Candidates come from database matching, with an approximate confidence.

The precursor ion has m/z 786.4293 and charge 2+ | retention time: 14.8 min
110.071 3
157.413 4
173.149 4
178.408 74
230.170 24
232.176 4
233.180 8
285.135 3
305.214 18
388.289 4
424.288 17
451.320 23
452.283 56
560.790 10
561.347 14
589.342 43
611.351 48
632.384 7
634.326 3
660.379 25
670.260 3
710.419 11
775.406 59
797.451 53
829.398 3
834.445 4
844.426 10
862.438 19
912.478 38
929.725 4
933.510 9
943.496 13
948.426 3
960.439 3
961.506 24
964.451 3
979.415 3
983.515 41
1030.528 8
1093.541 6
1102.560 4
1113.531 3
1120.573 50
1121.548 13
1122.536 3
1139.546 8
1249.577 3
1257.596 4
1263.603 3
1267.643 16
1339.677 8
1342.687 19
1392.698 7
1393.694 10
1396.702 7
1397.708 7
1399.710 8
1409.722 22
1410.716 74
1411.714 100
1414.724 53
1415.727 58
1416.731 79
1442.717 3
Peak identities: Imm-H = 110.071; cleaved tag = 305.214; a1 = 424.288; y1 = 451.320; b1 = 452.283; y7 2+ = 560.790; a2 = 561.347; b2 = 589.342; y2 = 611.351; a3 = 632.384; b3 = 660.379; y3 = 710.419; b4 = 775.406; y4 = 797.451; a5 = 834.445; b5-H2O = 844.426; b5 = 862.438; y5 = 912.478; a6 = 933.510; b6-H2O = 943.496; b6 = 961.506; y6 = 983.515; y7-H2O = 1102.560; y7 = 1120.573
Putative peptide: (tmtpro)-FHADSVC(cam)K(tmtpro) [99%]
PTMs: a TMTpro tag on the N-terminus, carbamidomethylation on C7 and a TMTpro tag on K8
Precursor error: +1.1 ppm
Share of listed intensity explained: 47%
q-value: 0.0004
Protein match: DET1- and DDB1-associated protein 1 (DDA1, Q9BW61)
Organism: Homo sapiens
Observed mass: 1570.844 Da
Order not shown by the fragments: none

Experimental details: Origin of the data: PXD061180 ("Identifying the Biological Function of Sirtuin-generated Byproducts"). Species of origin: Homo sapiens. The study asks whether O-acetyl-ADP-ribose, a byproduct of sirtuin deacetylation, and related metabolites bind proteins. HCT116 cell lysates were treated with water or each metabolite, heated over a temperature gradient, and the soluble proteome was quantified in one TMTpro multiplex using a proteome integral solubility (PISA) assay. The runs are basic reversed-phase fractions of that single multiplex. Sample conditions: strain: HCT116; material: cell lysate; extract: soluble fraction after 48-58 °C heat gradient; multiplexed treatments: water control, O-acetyl-ADP-ribose, ADP-ribose, nicotinamide, NAD, AMP (1 mM each). The proteins underwent trypsin digestion. Mass spectrometer Orbitrap Fusion Lumos, fragmentation HCD.